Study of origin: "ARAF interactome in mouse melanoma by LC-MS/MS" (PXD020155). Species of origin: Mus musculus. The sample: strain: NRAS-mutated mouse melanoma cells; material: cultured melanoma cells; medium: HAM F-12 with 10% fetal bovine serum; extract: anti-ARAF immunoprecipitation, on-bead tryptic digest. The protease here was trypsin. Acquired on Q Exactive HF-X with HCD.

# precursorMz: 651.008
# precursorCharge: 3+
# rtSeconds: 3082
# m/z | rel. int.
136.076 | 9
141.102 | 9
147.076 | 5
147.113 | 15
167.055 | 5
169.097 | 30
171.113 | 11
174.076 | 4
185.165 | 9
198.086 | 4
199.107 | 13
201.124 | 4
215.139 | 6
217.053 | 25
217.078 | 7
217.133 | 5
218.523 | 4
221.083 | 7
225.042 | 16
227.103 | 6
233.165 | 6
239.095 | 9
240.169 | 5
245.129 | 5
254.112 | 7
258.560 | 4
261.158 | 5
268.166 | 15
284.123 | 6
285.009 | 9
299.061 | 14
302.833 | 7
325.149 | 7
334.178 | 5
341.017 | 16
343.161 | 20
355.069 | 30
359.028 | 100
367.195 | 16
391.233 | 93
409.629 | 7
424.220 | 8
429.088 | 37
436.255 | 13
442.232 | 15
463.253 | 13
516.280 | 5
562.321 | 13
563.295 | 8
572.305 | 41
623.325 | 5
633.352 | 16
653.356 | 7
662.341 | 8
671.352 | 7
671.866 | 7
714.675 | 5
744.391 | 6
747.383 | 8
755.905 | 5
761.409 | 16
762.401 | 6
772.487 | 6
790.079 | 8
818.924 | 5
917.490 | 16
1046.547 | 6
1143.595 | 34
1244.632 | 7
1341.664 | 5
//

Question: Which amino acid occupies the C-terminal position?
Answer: The residue is lysine (K).

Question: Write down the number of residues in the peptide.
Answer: 20 amino acid residues.

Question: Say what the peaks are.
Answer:
- y1 +K, 147.11
- y4 +NTT, 463.25
- y5 +V, 562.32
- y6 +A, 633.35
- y7 +Q, 761.41
- y9 +GV, 917.49
- y10 +E, 1046.55
- y11 +P, 1143.60
- y11++, 572.31
- y12 +T, 1244.63
- y13++ +P, 671.35
- b4, 343.16
- b5 +V, 442.23
- y7-NH3, 744.39
- y11-H2O++, 563.30
- y13-H2O++, 662.34
- b3-H2O, 254.11
- b4-H2O, 325.15
- b5-H2O, 424.22
- a2, 147.08
- PAV internal, 268.17
- PEG internal, 284.12
- PAPT internal, 367.20
- PAVPA internal, 436.26

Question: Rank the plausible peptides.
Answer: SSPAVPAPTPEGVQAVNTTK
How sure: 99%

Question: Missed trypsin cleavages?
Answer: Zero missed sites.

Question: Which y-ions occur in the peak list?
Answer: y1, y4, y5, y6, y7, y9, y10, y11, y12 and y13.

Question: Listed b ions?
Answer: b4 and b5.

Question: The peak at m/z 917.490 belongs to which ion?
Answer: The ion y9 accounts for m/z 917.490: the last 9 residues (GVQAVNTTK), charge 1+.